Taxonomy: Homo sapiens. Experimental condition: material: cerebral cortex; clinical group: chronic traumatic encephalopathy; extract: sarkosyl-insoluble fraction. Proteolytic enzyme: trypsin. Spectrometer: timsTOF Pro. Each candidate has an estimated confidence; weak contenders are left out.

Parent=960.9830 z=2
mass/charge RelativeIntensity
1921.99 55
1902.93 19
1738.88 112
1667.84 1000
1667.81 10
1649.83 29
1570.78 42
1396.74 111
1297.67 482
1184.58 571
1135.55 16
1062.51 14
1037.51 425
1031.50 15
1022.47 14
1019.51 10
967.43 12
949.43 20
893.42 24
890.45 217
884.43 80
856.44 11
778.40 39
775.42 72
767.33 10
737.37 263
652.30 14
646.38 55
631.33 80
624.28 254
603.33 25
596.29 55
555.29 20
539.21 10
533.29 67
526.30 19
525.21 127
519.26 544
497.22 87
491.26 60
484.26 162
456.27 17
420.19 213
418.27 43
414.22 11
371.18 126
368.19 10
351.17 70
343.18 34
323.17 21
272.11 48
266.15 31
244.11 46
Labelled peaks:
418.27  y4
533.29  y5 +D
646.38  y6 +L
775.42  y7 +E
890.45  y8 +D
1037.51  y9 +F
519.26  y9++
1184.58  y10 +F
1297.67  y11 +L
1396.74  y12 +V
1570.78  y13 +C[+71.0371]
1667.84  y14 +P
1738.88  y15 +A
351.17  b4
525.21  b5 +C[+71.0371]
624.28  b6 +V
737.37  b7 +L
884.43  b8 +F
1031.50  b9 +F
1019.51  y9-H2O
1649.83  y14-H2O
323.17  a4
497.22  a5
596.29  a6
856.44  a8
244.11  int. PC[+71.0371]-CO
272.11  int. PC[+71.0371]
371.18  int. PC[+71.0371]V
484.26  int. PC[+71.0371]VL
539.21  int. FFDE
631.33  int. PC[+71.0371]VLF
778.40  int. PC[+71.0371]VLFF
Proposed peptide: [-17.0265]-QAAPC[+71.0371]VLFFDELDSIAK, very high
Mods: cyclisation to pyroglutamate on the N-terminus and propionamide on C5; Intensity explained: 89%; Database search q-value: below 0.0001; Protein: Transitional endoplasmic reticulum ATPase (VCP, P55072); Species: Homo sapiens; Neutral mass: 1919.951 Da; Stretches of unproven order: Q1-A2, S14-K17